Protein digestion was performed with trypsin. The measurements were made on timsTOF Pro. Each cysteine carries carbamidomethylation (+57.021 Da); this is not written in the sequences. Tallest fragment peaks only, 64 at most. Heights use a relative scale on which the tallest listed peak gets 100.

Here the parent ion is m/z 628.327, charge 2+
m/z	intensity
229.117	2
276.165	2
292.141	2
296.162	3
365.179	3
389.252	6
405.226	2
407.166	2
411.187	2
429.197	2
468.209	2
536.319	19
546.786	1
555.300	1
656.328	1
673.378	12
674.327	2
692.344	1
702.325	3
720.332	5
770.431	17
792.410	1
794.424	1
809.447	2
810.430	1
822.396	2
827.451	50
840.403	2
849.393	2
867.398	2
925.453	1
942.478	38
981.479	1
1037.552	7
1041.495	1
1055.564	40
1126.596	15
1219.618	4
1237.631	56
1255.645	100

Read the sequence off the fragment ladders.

The precursor ion (m/z 628.327, charge 2+) has a neutral mass of 1254.639 Da.

The y ladder begins at 19.018 (water plus a proton) and is read from the C-terminus:
y2 276.165: +257.147 = a gap, perhaps E + K, or R + T
y3 389.252: +113.087 = L/I
y4 536.319: +147.067 = F
y5 673.378: +137.059 = H
y6 770.431: +97.053 = P
y7 827.451: +57.020 = G
y8 942.478: +115.027 = D
y9 1055.564: +113.086 = L/I
y10 1126.596: +71.032 = A
From the last y ion to the whole peptide (MH+): 129.05 = E

b ladder, read from the N-terminal end, beginning with a proton (1.007):
b? 429.197: +428.190 = residues left unassigned
b? 720.332: +291.135 = a gap, perhaps Q + Y
b? 867.398: +147.066 = F
Remaining mass between the last b ion and MH+ - H2O: 370.24 = residues left unassigned

These singly charged ions give only part of the sequence: EALDGPHFL<gap 257.147>. Each L may be isoleucine.

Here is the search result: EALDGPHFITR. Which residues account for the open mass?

The gap of 257.147 is TR, calculated 257.149.
The whole peptide comes to 1254.636 Da, against 1254.639 measured.

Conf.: 99%
Explained peaks: 276.17 y2 | 389.25 y3 | 536.32 y4 | 673.38 y5 | 770.43 y6 | 827.45 y7 | 942.48 y8 | 1055.56 y9 | 1126.60 y10 | 429.20 b4 | 720.33 b7 | 867.40 b8 | 809.45 y7-H2O | 810.43 y7-NH3 | 405.23 y7-H2O^2 | 925.45 y8-NH3 | 1037.55 y9-H2O | 296.16 b3-H2O | 411.19 b4-H2O | 468.21 b5-H2O | 702.33 b7-H2O | 849.39 b8-H2O | 1255.65 precursor | 229.12 LD internal | 292.14 GPH internal | 407.17 DGPH internal